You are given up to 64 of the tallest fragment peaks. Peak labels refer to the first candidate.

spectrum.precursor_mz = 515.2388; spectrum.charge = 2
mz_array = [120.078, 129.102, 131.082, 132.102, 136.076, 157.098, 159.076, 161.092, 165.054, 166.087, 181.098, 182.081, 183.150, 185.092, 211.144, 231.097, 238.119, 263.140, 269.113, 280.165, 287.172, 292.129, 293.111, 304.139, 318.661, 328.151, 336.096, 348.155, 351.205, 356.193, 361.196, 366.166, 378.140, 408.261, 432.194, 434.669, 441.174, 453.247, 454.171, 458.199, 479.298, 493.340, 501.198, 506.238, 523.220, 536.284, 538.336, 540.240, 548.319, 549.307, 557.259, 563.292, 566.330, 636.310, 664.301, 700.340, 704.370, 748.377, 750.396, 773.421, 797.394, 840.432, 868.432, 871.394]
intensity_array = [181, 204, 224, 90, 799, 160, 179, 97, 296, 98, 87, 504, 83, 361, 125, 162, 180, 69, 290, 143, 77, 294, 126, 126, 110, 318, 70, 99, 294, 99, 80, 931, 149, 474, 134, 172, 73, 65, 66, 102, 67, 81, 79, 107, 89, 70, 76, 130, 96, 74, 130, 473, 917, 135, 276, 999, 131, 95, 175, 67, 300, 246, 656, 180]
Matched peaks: 131.082 [a2] | 136.076 [imm(Y)] | 159.076 [b2] | 182.081 [y1] | 292.129 [y2-18] | 293.111 [y2-17] | 441.174 [b5-17] | 458.199 [b5] | 540.240 [b6-17] | 871.394 [y7]
First choice: SAANNVYQY
Est. probability: 99%
Also possible: none close
PTMs: none; Monoisotopic mass: 1028.4563 Da; Bonds covered: 3 of 8; Protein's organism: Homo sapiens; Observed mass: 1028.463 Da

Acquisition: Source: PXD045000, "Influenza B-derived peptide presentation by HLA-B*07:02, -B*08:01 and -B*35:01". Sample origin: Homo sapiens. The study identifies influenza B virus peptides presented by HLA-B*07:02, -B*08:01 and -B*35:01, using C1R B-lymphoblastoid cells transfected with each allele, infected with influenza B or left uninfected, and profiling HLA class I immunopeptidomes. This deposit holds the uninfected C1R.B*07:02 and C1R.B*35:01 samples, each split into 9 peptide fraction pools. Experimental condition: strain: C1R.B*35:01; material: B-lymphoblastoid cells; genotype: transfected with HLA-B*35:01; treatment: uninfected; extract: HLA class I peptides immunopurified with W6/32 antibody; fraction: pool 9. Enzyme: none (no digestion step). The instrument was Q Exactive.